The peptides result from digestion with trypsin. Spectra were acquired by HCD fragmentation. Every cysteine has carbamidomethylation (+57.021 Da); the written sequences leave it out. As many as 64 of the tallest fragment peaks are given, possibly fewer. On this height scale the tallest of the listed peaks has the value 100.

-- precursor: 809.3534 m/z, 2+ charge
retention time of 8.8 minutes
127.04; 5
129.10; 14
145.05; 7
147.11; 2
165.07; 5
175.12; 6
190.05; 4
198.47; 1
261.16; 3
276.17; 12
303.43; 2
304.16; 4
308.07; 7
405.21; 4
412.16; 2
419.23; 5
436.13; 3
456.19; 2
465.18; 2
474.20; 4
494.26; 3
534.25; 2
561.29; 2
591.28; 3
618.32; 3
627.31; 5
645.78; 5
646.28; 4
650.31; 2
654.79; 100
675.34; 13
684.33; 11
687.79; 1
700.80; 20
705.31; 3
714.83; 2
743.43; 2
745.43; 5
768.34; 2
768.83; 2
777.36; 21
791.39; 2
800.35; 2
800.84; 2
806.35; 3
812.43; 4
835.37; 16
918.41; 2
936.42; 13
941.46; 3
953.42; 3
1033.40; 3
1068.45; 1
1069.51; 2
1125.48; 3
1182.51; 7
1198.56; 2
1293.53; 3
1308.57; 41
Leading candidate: [Acetyl]-M[Oxidation]ETEQEKGPPEER (confidence 0.90)
Molecular formula: C65H104N18O28S | Theoretical neutral mass: 1616.6988 Da | Error: -4.1 ppm | Share of listed intensity explained: 17% | Precursor neutral mass: 1616.692 Da | Residues the ladder does not order: E4-Q5, P9-E11
Assignments: 175.12 [y1+], 190.05 [b1+], 304.16 [y2+], 591.28 [y10-NH3++], 627.31 [y5+], 650.31 [y11++], 684.33 [y6+], 714.83 [y12++], 777.36 [precursor-CH4SO++], 800.35 [precursor-H2O++], 800.84 [precursor-NH3++], 812.43 [y7+], 941.46 [y8+], 1198.56 [y10+]